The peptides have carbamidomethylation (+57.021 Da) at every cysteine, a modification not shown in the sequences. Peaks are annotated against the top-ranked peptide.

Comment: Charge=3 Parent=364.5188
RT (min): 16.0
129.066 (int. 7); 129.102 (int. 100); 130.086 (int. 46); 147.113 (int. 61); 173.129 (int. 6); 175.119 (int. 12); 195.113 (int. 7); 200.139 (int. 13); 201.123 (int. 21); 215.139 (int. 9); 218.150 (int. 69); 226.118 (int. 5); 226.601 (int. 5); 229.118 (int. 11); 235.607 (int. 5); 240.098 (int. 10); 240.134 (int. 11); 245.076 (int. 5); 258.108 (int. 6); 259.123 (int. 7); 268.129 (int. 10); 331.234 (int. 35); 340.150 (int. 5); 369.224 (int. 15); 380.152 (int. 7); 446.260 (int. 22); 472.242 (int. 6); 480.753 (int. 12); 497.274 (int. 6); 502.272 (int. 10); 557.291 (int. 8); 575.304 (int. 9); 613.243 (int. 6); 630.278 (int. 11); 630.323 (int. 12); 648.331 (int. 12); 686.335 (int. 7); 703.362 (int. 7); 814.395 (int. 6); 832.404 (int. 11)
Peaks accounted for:
129.102: y1-H2O+
130.086: y1-NH3+
147.113: y1+
200.139: y2-H2O+
201.123: y2-NH3+
218.150: y2+
229.118: int. DL
240.098: int. EQ-H2O
245.076: int. ED
258.108: int. EQ
259.123: b4++
331.234: y3+
446.260: y4+
472.242: y8-NH3++
480.753: y8++
557.291: y5-H2O+
575.304: y5+
686.335: y6-NH3+
703.362: y6+
814.395: y7-H2O+
832.404: y7+
Call: MKEQEDLAK, 0.99
Modifications: none; Calculated monoisotopic mass: 1090.5329 Da; Error: +1.6 ppm; Cleavages seen: 8 of 8; Protein match: ADP-ribosylation factor GTPase-activating protein 3 (ARFGAP3, Q9NP61); Location: 255-263

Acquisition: Taxon: Homo sapiens. Recorded for this sample: clinical group: histologically normal; time: adult; material: prostate; extract: basic reversed-phase peptide fractionation; method: basic reversed-phase fractionation, LTQ Orbitrap Elite; fraction: 10. Protein cleavage by trypsin. Fragmentation: HCD.